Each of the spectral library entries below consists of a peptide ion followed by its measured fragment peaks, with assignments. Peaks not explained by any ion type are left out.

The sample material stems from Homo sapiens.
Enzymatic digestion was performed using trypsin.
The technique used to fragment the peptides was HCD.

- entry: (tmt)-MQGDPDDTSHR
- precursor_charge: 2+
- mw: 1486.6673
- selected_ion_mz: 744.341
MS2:
827.3636,1.00 = y7 | 661.3174,0.92 = b4 | 175.1189,0.62 = y1 | 230.1701,0.62 = cleaved tag
500.2570,0.55 = y4 | 110.0713,0.49 = immonium H | 361.2101,0.35 = b1 | 988.4291,0.32 = b7
615.2855,0.28 = y5 | 333.2153,0.12 = a1 | 873.3988,0.11 = b6 | 489.2688,0.11 = b2
810.3335,0.10 = y7-NH3 | 382.1847,0.07 = y3-NH3
How sure: 0.99

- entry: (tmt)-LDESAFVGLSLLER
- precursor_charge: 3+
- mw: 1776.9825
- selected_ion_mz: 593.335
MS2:
230.1700,1.00 = cleaved tag | 175.1189,0.40 = y1 | 120.0807,0.40 = immonium F | 745.3928,0.20 = b5
787.4711,0.13 = y7 | 674.3580,0.13 = b4 | 892.4638,0.12 = b6 | 769.4566,0.09 = y7-H2O
458.2833,0.08 = b2 | 158.0928,0.06 = y1-NH3
How sure: 0.99

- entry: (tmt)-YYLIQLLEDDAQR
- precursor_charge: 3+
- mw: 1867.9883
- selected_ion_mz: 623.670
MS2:
230.1701,1.00 = cleaved tag | 175.1192,0.97 = y1 | 556.2975,0.80 = b2 | 669.3797,0.73 = b3
136.0758,0.65 = immonium Y | 393.2353,0.49 = b1 | 374.2136,0.42 = y3 | 782.4681,0.28 = b4
158.0925,0.22 = y1-NH3 | 733.3068,0.22 = y6 | 604.2717,0.22 = y5 | 846.3961,0.21 = y7
489.2437,0.19 = y4 | 112.0872,0.16 = immonium R-NH3 | 245.1291,0.14 = y4++
How sure: 0.99

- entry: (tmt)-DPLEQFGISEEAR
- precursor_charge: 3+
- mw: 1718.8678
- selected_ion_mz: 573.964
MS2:
120.0808,1.00 = immonium F | 555.3343,0.55 = b3 | 684.3770,0.49 = b4 | 591.2734,0.47 = y5
230.1699,0.39 = cleaved tag | 345.1976,0.37 = b1 | 761.3782,0.35 = y7 | 812.4344,0.33 = b5
442.2494,0.26 = b2 | 175.1191,0.24 = y1 | 527.3396,0.20 = a3 | 246.1564,0.18 = y2
205.0971,0.17 = internal-FG | 908.4471,0.16 = y8 | 158.0926,0.10 = y1-NH3 | 201.1235,0.09 = internal-IS
656.3784,0.08 = a4 | 217.0820,0.07 = internal-SE | 375.1986,0.07 = y3 | 258.1446,0.06 = internal-GIS
784.4454,0.05 = a5 | 704.3605,0.05 = y6 | 112.0869,0.05 = immonium R-NH3 | 229.1303,0.04 = y2-NH3
199.0719,0.04 = internal-SE-H2O | 346.1231,0.04 = internal-SEE
How sure: 0.99